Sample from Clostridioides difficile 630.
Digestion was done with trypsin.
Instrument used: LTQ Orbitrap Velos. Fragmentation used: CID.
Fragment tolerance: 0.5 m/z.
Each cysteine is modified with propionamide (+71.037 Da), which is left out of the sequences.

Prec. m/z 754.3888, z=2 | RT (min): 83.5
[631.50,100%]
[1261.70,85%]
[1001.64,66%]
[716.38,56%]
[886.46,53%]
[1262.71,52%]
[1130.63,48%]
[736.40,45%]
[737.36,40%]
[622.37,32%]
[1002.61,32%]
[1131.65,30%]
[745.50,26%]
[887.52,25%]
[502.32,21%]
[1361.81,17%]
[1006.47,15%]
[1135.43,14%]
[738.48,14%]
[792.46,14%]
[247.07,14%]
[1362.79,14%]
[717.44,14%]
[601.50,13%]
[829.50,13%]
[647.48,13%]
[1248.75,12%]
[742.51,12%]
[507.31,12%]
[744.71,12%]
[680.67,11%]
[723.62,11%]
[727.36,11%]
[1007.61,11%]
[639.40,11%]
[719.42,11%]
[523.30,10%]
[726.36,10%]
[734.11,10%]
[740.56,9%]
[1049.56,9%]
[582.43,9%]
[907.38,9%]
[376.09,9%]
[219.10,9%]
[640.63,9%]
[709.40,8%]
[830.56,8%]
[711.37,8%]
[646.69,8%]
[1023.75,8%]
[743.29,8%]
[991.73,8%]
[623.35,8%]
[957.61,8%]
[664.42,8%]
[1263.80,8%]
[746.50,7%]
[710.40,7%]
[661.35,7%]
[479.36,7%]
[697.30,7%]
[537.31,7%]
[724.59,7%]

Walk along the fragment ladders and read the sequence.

Given a precursor m/z of 754.3888 and a charge of 2+, the neutral mass equals 1506.763 Da.

y ladder, starting at 19.018 for water plus a proton, read from the C-terminus:
y? 502.32: +483.30 = a gap, not read here
y? 601.50: +99.18 = V
y? 716.38: +114.88 = D
y? 829.50: +113.12 = L/I
y? 886.46: +56.96 = G
y? 1001.64: +115.18 = D
y? 1130.63: +128.99 = E
y? 1261.70: +131.07 = M
From the last y ion to the whole peptide (MH+): 246.07 = a gap consistent with D + M, or F + V, or M(+15.99) + V

In the b series, reading runs from the N-terminus and begins at a proton (1.007):
b2 247.07: +246.06 = a gap consistent with D + M, or F + V, or M(+15.99) + V
b4 507.31: +260.24 = a gap consistent with E + M, or F + L/I, or L/I + M(+15.99), or P + Y
b5 622.37: +115.06 = D
b7 792.46: +170.09 = a gap consistent with A + V, or G + L/I
b8 907.38: +114.92 = D
b9 1006.47: +99.09 = V
b10 1135.43: +128.96 = E
b11 1248.75: +113.32 = L/I
b12 1361.81: +113.06 = L/I
Mass difference, last b ion to MH+ minus H2O: 127.95 = K/Q

Combined: {246.06}MEDGLDVELL(K/Q). These steps give only the mass of each gap. I and L are not distinguished.

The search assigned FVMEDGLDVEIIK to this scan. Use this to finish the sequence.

FV accounts for the 246.06 gap (calc. 246.137).
Peptide mass: 1506.764 Da (calculated).

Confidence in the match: very strong
Annotation:
502.32  y4
601.50  y5
716.38  y6
829.50  y7
886.46  y8
1001.64  y9
1130.63  y10
1261.70  y11
631.50  y11++
247.07  b2
507.31  b4
622.37  b5
792.46  b7
907.38  b8
1006.47  b9
1135.43  b10
1248.75  b11
1361.81  b12
661.35  b6-H2O
219.10  a2
479.36  a4
745.50  precursor-H2O++
623.35  b5 isotope
717.44  y6 isotope
830.56  y7 isotope
887.52  y8 isotope
1002.61  y9 isotope
1007.61  b9 isotope
1131.65  y10 isotope
1262.71  y11 isotope
1362.79  b12 isotope